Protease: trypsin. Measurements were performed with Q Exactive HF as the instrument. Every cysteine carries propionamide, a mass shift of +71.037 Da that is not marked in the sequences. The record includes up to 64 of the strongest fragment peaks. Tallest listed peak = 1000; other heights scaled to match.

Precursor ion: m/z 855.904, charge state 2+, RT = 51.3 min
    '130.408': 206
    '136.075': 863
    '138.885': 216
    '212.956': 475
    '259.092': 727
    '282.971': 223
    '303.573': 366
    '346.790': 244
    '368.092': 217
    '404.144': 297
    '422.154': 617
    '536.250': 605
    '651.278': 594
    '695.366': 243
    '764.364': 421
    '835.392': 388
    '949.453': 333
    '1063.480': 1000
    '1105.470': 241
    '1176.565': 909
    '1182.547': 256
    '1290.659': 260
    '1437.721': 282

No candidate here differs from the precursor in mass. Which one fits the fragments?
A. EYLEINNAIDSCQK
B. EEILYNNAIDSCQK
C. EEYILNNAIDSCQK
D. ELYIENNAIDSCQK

C = EEYILNNAIDSCQK. Series b and y, matched ions: 7 for A, 7 for B, 9 for C and 6 for D.

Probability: 0.99
Matched peaks: 136.075 imm Y, 259.092 b2, 404.144 b3-H2O, 422.154 b3, 536.250 y4, 651.278 y5, 764.364 y6, 835.392 y7, 949.453 y8, 1063.480 y9, 1176.565 y10